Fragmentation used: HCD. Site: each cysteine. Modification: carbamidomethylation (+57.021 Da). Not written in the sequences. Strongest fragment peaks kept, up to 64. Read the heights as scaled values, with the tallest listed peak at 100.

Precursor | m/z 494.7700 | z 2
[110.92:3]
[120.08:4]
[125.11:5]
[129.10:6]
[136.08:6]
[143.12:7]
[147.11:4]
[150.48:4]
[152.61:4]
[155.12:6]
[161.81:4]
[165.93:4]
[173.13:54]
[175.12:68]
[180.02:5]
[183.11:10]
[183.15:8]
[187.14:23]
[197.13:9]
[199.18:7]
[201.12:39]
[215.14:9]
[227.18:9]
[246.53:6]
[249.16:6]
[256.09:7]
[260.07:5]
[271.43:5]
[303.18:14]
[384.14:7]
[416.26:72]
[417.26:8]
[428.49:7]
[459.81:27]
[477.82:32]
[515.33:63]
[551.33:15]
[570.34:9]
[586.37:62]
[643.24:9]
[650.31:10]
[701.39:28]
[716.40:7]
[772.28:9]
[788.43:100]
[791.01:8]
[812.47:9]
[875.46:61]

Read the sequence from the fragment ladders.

For precursor m/z 494.7700 and charge 2+: neutral mass 987.525 Da.

y series | from C-terminus | start H2O + H+ (19.018):
y1 175.12: +156.10 = R
y2 303.18: +128.06 = Q
y3 416.26: +113.08 = L/I
y4 515.33: +99.07 = V
y5 586.37: +71.04 = A
y6 701.39: +115.02 = D
y7 788.43: +87.04 = S
y8 875.46: +87.03 = S
Between the last y ion and the whole peptide (MH+): 113.07 = L/I

Sequence matched: ISSDAVLQR (theoretical mass 987.535 Da). Telling L from I takes more than these masses.

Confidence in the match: 90%
Interpreted peaks:
* 788.43 = y7
* 416.26 = y3
* 175.12 = y1
* 515.33 = y4
* 586.37 = y5
* 875.46 = y8
* 173.13 = a2
* 201.12 = b2
* 701.39 = y6
* 303.18 = y2
* 183.11 = b2-H2O